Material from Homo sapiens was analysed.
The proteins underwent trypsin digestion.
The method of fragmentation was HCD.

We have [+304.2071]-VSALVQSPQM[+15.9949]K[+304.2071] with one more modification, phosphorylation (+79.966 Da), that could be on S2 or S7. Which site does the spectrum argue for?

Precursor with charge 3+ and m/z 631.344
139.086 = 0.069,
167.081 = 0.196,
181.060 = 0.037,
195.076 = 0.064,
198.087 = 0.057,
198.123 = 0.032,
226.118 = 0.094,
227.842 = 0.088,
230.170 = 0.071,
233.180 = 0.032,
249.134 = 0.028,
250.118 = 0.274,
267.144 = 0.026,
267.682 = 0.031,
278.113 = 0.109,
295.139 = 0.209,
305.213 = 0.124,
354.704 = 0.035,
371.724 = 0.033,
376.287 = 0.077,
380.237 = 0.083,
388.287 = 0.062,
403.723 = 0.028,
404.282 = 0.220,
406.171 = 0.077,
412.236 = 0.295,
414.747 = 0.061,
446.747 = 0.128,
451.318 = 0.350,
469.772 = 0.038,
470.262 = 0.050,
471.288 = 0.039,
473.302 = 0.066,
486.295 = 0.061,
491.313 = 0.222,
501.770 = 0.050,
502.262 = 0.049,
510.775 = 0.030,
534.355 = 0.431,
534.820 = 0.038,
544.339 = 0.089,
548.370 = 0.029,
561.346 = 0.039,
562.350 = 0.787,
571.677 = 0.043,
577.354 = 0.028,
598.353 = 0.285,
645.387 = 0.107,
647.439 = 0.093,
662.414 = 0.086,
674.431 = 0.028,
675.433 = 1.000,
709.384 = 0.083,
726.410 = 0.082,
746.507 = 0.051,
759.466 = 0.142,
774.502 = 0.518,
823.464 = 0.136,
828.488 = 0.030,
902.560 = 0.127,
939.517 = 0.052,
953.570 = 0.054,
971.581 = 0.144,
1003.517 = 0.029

ion(s): b3 at 562.350, b4 at 675.433 and b5 at 774.502 | fits: S7 | does not fit: S2. The modification resides on S7; written in full, [+304.2071]-VSALVQS[+79.9663]PQM[+15.9949]K[+304.2071].

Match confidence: confident, 99%
Explained peaks: 451.318: y1; 598.353: y2; 726.410: y3; 823.464: y4; 412.236: y4 2+; 404.282: b1; 491.313: b2; 562.350: b3; 675.433: b4; 774.502: b5; 902.560: b6; 662.414: y3-CH4SO; 709.384: y3-NH3; 759.466: y4-CH4SO; 380.237: y4-CH4SO 2+; 403.723: y4-NH3 2+; 446.747: y5-H3PO4 2+; 510.775: y6-H3PO4 2+; 473.302: b2-H2O; 544.339: b3-H2O; 971.581: b7-H3PO4; 376.287: a1; 534.355: a3; 647.439: a4; 746.507: a5; 198.123: PQ-CO internal; 226.118: PQ internal; 305.213: cleaved tag